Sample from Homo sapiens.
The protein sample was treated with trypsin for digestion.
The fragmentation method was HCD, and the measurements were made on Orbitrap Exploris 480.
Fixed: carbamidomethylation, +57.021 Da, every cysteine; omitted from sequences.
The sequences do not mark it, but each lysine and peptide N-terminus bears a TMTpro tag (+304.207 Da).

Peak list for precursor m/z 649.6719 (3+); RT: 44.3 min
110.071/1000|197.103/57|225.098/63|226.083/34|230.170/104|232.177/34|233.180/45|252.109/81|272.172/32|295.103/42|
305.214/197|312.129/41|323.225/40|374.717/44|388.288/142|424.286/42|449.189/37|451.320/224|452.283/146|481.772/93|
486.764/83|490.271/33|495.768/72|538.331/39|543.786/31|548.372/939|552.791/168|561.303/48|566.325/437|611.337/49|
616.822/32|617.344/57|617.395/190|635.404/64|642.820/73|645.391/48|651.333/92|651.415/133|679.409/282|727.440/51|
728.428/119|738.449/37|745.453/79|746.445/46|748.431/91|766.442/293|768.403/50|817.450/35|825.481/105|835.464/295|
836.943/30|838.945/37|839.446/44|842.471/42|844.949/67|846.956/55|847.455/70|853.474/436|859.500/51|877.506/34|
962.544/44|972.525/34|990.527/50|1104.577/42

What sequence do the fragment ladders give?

With a charge of 3+, the precursor at m/z 649.6719 amounts to 1945.994 Da as a neutral molecule.

b ions in order from the N-terminus, measured from a proton (1.007):
b1 452.283: +451.276 = F with the terminal +304.21
b2 566.325: +114.042 = N
b3 679.409: +113.084 = L/I
b4 766.442: +87.033 = S
b5 853.474: +87.032 = S
b6 990.527: +137.053 = H
b7 1104.577: +114.050 = N
MH+ less water exceeds the last b ion by 824.41, corresponding to residues not identified by this step

Together the steps give FNLSSHN(824.41 Da), with each open stretch written as its mass. L is written for L/I.

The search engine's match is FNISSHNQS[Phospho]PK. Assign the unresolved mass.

824.41: QS[Phospho]PK[TMTpro], 824.412 by calculation
The whole peptide comes to 1945.991 Da, against 1945.994 measured.

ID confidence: confident
Marked peaks:
451.320 y(1)
548.372 y(2)
452.283 b(1)
566.325 b(2)
679.409 b(3)
766.442 b(4)
853.474 b(5)
990.527 b(6)
495.768 b(6)++
1104.577 b(7)
552.791 b(7)++
616.822 b(8)++
617.395 y(3)-H3PO4
745.453 y(4)-H3PO4
859.500 y(5)-H3PO4
748.431 b(4)-H2O
835.464 b(5)-H2O
972.525 b(6)-H2O
486.764 b(6)-H2O++
543.786 b(7)-H2O++
651.333 b(9)-H3PO4++
424.286 a(1)
538.331 a(2)
651.415 a(3)
738.449 a(4)
825.481 a(5)
962.544 a(6)
197.103 int SH-CO
225.098 int SH
252.109 int HN
312.129 int SSH
110.071 H immonium
305.214 tag ion